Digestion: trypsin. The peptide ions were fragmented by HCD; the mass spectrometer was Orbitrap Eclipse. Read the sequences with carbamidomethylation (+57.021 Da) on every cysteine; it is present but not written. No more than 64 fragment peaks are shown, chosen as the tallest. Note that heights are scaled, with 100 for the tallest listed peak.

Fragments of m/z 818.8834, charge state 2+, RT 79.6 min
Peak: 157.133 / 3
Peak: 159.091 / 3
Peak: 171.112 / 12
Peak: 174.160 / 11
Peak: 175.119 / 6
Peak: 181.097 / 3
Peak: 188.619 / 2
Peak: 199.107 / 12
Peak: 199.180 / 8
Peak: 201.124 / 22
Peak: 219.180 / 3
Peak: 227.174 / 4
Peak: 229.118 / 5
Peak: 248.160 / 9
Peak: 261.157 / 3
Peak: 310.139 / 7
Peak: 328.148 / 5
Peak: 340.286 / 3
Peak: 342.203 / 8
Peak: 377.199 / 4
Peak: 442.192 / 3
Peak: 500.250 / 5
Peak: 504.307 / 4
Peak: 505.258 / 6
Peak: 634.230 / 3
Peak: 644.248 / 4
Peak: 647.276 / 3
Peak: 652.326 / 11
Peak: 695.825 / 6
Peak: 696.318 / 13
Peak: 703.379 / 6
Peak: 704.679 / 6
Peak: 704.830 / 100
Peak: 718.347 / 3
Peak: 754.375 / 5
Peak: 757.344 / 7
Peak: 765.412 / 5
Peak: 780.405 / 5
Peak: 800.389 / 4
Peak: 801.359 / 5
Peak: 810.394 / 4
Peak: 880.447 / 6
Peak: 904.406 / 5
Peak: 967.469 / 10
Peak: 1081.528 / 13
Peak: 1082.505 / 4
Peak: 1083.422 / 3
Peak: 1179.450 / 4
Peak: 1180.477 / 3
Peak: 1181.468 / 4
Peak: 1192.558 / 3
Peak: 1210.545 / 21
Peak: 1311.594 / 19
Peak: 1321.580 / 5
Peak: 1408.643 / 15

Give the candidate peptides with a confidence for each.
DIPTENSDIFQETK (99%)

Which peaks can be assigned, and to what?
171.112 -> PT-CO internal; 181.097 -> PT-H2O internal; 199.107 -> PT internal; 201.124 -> a2; 229.118 -> b2; 248.160 -> y2; 261.157 -> IF internal; 310.139 -> PTE-H2O internal; 328.148 -> PTE internal; 377.199 -> y3; 442.192 -> PTEN internal; 505.258 -> y4; 644.248 -> PTENSD internal; 652.326 -> y5; 695.825 -> y12-H2O 2+; 696.318 -> y12-NH3 2+; 704.830 -> y12 2+; 757.344 -> b7; 765.412 -> y6; 880.447 -> y7; 967.469 -> y8; 1081.528 -> y9; 1192.558 -> y10-H2O; 1210.545 -> y10; 1311.594 -> y11; 1408.643 -> y12

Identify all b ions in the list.
b2 and b7.

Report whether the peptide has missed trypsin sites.
No missed cleavages.

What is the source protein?
Thyroid hormone receptor interactor 11 (Trip11, A0A8C2LRS5), residues 983 to 996; the same sequence is also encoded elsewhere (other genes: 1).

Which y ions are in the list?
y2, y3, y4, y5, y6, y7, y8, y9, y10, y11 and y12.